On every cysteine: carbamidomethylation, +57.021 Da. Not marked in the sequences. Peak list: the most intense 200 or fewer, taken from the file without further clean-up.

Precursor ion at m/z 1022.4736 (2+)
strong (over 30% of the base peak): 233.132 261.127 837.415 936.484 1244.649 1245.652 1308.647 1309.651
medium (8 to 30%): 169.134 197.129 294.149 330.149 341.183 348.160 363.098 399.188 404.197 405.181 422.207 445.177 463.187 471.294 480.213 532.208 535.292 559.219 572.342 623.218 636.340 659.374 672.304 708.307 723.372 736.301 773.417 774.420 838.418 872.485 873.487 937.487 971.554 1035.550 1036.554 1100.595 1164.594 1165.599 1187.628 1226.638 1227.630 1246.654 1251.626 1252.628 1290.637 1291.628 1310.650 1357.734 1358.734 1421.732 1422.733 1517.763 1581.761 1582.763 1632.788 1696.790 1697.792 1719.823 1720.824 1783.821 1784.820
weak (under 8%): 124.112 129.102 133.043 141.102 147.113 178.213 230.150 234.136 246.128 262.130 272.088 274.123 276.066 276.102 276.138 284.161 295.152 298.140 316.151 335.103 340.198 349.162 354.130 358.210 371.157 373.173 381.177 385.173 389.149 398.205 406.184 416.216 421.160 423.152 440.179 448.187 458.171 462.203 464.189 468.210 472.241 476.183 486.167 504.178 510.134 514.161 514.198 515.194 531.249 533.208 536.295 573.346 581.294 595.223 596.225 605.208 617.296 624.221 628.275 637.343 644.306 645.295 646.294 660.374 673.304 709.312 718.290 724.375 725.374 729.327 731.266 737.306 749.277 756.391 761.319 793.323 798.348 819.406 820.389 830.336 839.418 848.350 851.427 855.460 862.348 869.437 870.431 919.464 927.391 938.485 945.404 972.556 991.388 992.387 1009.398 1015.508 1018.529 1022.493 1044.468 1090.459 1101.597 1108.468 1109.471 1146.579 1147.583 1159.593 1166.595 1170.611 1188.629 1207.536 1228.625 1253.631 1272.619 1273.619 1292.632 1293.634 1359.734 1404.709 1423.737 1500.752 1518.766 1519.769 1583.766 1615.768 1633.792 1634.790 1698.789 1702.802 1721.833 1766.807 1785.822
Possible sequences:
1. M[Oxidation]LSDCIGSEVVNSTLQM[Oxidation]K | 99%
Mods: oxidation on M1 and oxidation on M17; Molecular formula: C82H142N22O32S3; Calculated monoisotopic mass: 2042.9323 Da; Precursor neutral mass: 2042.933 Da
Labelled peaks: 129.102 y1-H2O+, 133.043 immonium C(cam), 147.113 y1+, 197.129 b2-CH4SO+, 230.150 y2-CH4SO+, 233.132 a2+, 234.136 a2+ M+1, 246.128 internal-CI-CO, 261.127 b2+, 262.130 b2+ M+1, 274.123 internal-CI, 276.066 internal-DC, 276.102 internal-QM[Oxidation], 276.138 y2-H2O+, 284.161 b3-CH4SO+, 294.149 y2+, 295.152 y2+ M+1, 298.140 internal-LSD-H2O, 316.151 internal-LSD, 330.149 b3-H2O+, 348.160 b3+, 349.162 b3+ M+1, 358.210 y3-CH4SO+, 363.098 internal-SDC, 373.173 internal-GSEV, 389.149 internal-DCI, 399.188 b4-CH4SO+, 404.197 y3-H2O+, 405.181 y3-NH3+, 406.184 y3-NH3+ M+1, 416.216 internal-NSTL, 422.207 y3+, 445.177 b4-H2O+, 463.187 b4+, 464.189 b4+ M+1, 471.294 y4-CH4SO+, 476.183 internal-LSDC, 535.292 y4+, 536.295 y4+ M+1, 559.219 b5-CH4SO+, 572.342 y5-CH4SO+, 573.346 y5-CH4SO+ M+1, 595.223 a5+, 596.225 a5+ M+1, 605.208 b5-H2O+, 623.218 b5+, 624.221 b5+ M+1, 636.340 y5+, 637.343 y5+ M+1, 659.374 y6-CH4SO+, 660.374 y6-CH4SO+ M+1, 672.304 b6-CH4SO+, 673.304 b6-CH4SO+ M+1, 708.307 a6+, 709.312 a6+ M+1, 718.290 b6-H2O+, 723.372 y6+, 724.375 y6+ M+1, 725.374 y6+ M+2, 729.327 b7-CH4SO+, 736.301 b6+, 737.306 b6+ M+1, 773.417 y7-CH4SO+, 774.420 y7-CH4SO+ M+1, 793.323 b7+, 819.406 y7-H2O+, 820.389 y7-NH3+, 837.415 y7+, 838.418 y7+ M+1, 839.418 y7+ M+2, 862.348 b8-H2O+, 872.485 y8-CH4SO+, 873.487 y8-CH4SO+ M+1, 919.464 y8-NH3+, 936.484 y8+, 937.487 y8+ M+1, 938.485 y8+ M+2, 945.404 b9-CH4SO+, 971.554 y9-CH4SO+, 972.556 y9-CH4SO+ M+1, 991.388 b9-H2O+, 992.387 b9-H2O+ M+1, 1009.398 b9+, 1018.529 y9-NH3+, 1035.550 y9+, 1036.554 y9+ M+1, 1044.468 b10-CH4SO+, 1090.459 b10-H2O+, 1100.595 y10-CH4SO+, 1101.597 y10-CH4SO+ M+1, 1108.468 b10+, 1109.471 b10+ M+1, 1146.579 y10-H2O+, 1147.583 y10-H2O+ M+1, 1164.594 y10+, 1165.599 y10+ M+1, 1166.595 y10+ M+2, 1187.628 y11-CH4SO+, 1188.629 y11-CH4SO+ M+1, 1207.536 b11+, 1244.649 y12-CH4SO+, 1245.652 y12-CH4SO+ M+1, 1246.654 y12-CH4SO+ M+2, 1251.626 y11+, 1252.628 y11+ M+1, 1253.631 y11+ M+2, 1290.637 y12-H2O+, 1291.628 y12-NH3+, 1292.632 y12-NH3+ M+1, 1293.634 y12-NH3+ M+2, 1308.647 y12+, 1309.651 y12+ M+1, 1310.650 y12+ M+2, 1357.734 y13-CH4SO+, 1358.734 y13-CH4SO+ M+1, 1359.734 y13-CH4SO+ M+2, 1404.709 y13-NH3+, 1421.732 y13+, 1422.733 y13+ M+1, 1423.737 y13+ M+2, 1517.763 y14-CH4SO+, 1518.766 y14-CH4SO+ M+1, 1519.769 y14-CH4SO+ M+2, 1581.761 y14+, 1582.763 y14+ M+1, 1583.766 y14+ M+2, 1632.788 y15-CH4SO+, 1633.792 y15-CH4SO+ M+1, 1634.790 y15-CH4SO+ M+2, 1696.790 y15+, 1697.792 y15+ M+1, 1698.789 y15+ M+2, 1719.823 y16-CH4SO+, 1720.824 y16-CH4SO+ M+1, 1721.833 y16-CH4SO+ M+2, 1766.807 y16-NH3+, 1783.821 y16+, 1784.820 y16+ M+1, 1785.822 y16+ M+2

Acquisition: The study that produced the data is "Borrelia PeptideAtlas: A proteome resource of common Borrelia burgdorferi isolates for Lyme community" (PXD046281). Organism: Borreliella burgdorferi. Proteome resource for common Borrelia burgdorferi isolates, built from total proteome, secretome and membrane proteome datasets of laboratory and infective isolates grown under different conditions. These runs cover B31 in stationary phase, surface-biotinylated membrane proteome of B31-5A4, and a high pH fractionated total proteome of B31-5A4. Sample details: run type: fraction series; strain: B31-5A4; extract: total proteome, high pH reversed-phase fractionation; fraction: fraction 1.